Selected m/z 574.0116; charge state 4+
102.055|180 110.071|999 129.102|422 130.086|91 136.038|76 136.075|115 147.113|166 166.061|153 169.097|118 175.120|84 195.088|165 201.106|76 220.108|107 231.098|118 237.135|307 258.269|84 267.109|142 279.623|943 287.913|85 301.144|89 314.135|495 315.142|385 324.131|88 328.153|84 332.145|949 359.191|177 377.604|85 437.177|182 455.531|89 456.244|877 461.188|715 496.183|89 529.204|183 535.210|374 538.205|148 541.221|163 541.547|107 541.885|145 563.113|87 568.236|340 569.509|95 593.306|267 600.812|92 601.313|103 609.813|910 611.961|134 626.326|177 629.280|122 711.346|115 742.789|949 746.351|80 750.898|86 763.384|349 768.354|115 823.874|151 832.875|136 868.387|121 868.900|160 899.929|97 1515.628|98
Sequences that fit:
1. HGHEPAEDSDPLSRGDHPPDK (almost certain, 99%)
PTMs: none
Molecular formula: C95H141N31O36
Cleavages seen: 12 of 20
From protein: Germinal-center associated nuclear protein (MCM3AP, O60318)
Position in protein: 304-324
Taxon: Homo sapiens
Stretches of unproven order: H1-G2, S9-D10, P11-D16, P19-D20
Explained peaks: y1 147.11; y3 359.19; y4 456.24; y5 593.31; y11++ 609.81; y14++ 768.35; y15++ 832.88; y16++ 868.39; b2 195.09; b3 332.15; b4 461.19; b4++ 231.10; b5++ 279.62; b6 629.28; b6++ 315.14; b8++ 437.18; b10++ 538.21; y1-H2O 129.10; y1-NH3 130.09; y11-H2O++ 600.81; y15-H2O++ 823.87; b3-H2O 314.14; b10-H2O++ 529.20; parent-H2O++++ 569.51; internal PA 169.10; internal HE 267.11; internal GHE 324.13; internal PLSRGD 626.33; imm. E 102.06; imm. H 110.07; y11-H2O++ isotope 601.31

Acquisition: The sample was prepared from Homo sapiens. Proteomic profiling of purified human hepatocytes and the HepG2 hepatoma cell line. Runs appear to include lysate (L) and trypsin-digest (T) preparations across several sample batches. Sample conditions: method: Q Exactive, LC-MS/MS. Proteins were digested with trypsin. The experiment used HCD for fragmentation.